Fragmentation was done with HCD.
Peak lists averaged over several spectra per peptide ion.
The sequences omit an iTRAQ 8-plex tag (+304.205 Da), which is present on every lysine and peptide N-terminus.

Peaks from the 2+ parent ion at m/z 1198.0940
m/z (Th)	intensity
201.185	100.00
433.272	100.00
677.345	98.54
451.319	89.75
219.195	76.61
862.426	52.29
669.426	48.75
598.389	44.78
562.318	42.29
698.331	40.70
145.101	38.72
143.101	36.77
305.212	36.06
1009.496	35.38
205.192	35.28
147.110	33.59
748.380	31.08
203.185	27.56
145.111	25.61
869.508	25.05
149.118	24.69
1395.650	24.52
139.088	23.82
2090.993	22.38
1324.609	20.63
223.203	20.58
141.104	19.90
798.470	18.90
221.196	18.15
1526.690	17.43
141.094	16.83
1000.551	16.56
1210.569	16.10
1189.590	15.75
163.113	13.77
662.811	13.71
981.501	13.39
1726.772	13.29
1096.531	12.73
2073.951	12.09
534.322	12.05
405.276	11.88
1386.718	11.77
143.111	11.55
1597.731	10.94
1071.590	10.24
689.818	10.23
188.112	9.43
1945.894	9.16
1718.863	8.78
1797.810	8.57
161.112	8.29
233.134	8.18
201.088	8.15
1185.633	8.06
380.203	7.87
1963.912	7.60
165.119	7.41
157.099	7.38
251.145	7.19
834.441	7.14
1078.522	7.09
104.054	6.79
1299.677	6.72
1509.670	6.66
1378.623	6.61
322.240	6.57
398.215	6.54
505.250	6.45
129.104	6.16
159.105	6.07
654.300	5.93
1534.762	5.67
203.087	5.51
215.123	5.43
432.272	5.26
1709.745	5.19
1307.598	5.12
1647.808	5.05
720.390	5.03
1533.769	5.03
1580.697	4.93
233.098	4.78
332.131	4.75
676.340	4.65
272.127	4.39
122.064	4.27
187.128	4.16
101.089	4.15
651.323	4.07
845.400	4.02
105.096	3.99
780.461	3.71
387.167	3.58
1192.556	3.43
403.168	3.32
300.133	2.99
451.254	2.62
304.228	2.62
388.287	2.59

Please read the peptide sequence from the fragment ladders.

Neutral precursor mass: 2394.173 Da, from m/z 1198.0940 at charge 2+.

y-ion series, C-terminus onward, starting at 19.018 (water plus a proton):
y1 451.319: +432.301 = K(+304.21)
y2 598.389: +147.070 = F
y3 669.426: +71.037 = A
y4 798.470: +129.044 = E
y5 869.508: +71.038 = A
y6 1000.551: +131.043 = M
y7 1071.590: +71.039 = A
y8 1185.633: +114.043 = N
y9 1299.677: +114.044 = N
y10 1386.718: +87.041 = S
y11 1533.769: +147.051 = F
y12 1647.808: +114.039 = N
y13 1718.863: +71.055 = A
Spacing between the final y ion and MH+: 676.32 = an unassigned stretch

b ions in order from the N-terminus, measured from a proton (1.007):
b1 433.272: +432.265 = Q with the terminal +304.21
b2 562.318: +129.046 = E
b3 677.345: +115.027 = D
b4 748.380: +71.035 = A
b5 862.426: +114.046 = N
b6 1009.496: +147.070 = F
b7 1096.531: +87.035 = S
b8 1210.569: +114.038 = N
b9 1324.609: +114.040 = N
b10 1395.650: +71.041 = A
b11 1526.690: +131.040 = M
b12 1597.731: +71.041 = A
b13 1726.772: +129.041 = E
b14 1797.810: +71.038 = A
Between the last b ion and the whole peptide (MH+ - H2O): 579.36 = a gap that could be F + K(+304.21)

For the matched peptide, QEDANFSNNAMAEAFK, the calculated mass is 2394.174 Da.

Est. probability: 0.99
Explained peaks:
ion	m/z
y(1)	451.32
y(2)	598.39
y(3)	669.43
y(4)	798.47
y(5)	869.51
y(6)	1000.55
y(7)	1071.59
y(8)	1185.63
y(9)	1299.68
y(10)	1386.72
y(11)	1533.77
y(12)	1647.81
y(13)	1718.86
b(1)	433.27
b(2)	562.32
b(3)	677.35
b(4)	748.38
b(5)	862.43
b(6)	1009.50
b(7)	1096.53
b(8)	1210.57
b(9)	1324.61
b(10)	1395.65
b(11)	1526.69
b(12)	1597.73
b(13)	1726.77
b(14)	1797.81
y(4)-18	780.46
y(15)-17	1945.89
b(5)-17	845.40
b(7)-18	1078.52
b(8)-18	1192.56
b(9)-17	1307.60
b(10)-17	1378.62
b(11)-17	1509.67
b(12)-17	1580.70
b(13)-17	1709.75
a(1)	405.28
a(2)	534.32
a(4)	720.39
a(5)	834.44
a(6)	981.50
p-17^2	1189.59
int(AE)	201.09
int(AM)	203.09
int(AEA)	272.13
int(NNA)	300.13
int(MAE)	332.13
int(SNNA)	387.17
int(AMAE)	403.17
M immonium	104.05
intact tag	305.21
y(11)+i	1534.76